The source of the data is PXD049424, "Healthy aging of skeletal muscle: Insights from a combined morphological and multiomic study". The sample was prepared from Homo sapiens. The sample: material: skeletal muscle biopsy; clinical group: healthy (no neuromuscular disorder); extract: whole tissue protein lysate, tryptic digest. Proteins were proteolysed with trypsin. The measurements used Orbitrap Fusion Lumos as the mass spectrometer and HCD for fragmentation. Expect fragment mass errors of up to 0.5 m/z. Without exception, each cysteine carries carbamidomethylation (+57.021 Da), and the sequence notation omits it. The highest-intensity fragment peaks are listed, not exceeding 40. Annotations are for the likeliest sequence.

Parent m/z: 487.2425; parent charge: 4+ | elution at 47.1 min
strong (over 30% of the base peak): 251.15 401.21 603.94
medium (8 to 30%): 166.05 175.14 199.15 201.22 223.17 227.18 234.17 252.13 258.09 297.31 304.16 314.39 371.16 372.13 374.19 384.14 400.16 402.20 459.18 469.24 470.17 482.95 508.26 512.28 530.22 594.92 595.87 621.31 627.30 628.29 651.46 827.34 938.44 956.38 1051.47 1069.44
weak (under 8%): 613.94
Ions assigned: 175.14 is y1 | 304.16 is y2 | 401.21 is y3 | 201.22 is y3^2+ | 530.22 is y4 | 627.30 is y5 | 314.39 is y5^2+ | 827.34 is y7 | 613.94 is y10^2+ | 251.15 is b2 | 508.26 is b4 | 621.31 is b5 | 374.19 is b9^3+ | 603.94 is b10^2+ | 384.14 is y3-NH3 | 512.28 is y4-H2O | 594.92 is b10-H2O^2+ | 651.46 is b11-H2O^2+ | 223.17 is a2 | 371.16 is y9^3+ or y6^2+ | 402.20 is y3 isotope | 628.29 is y5 isotope
Leading candidate: LHPCLVDFHSLPEPER
Reliability: fairly confident
Other contenders: none
Mods: only the fixed ones
Theoretical neutral mass: 1944.9516 Da
Precursor mass error: -5.5 ppm
Matched intensity: 70%
Backbone bonds with an ion: 11 of 15
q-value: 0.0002
Organism: Homo sapiens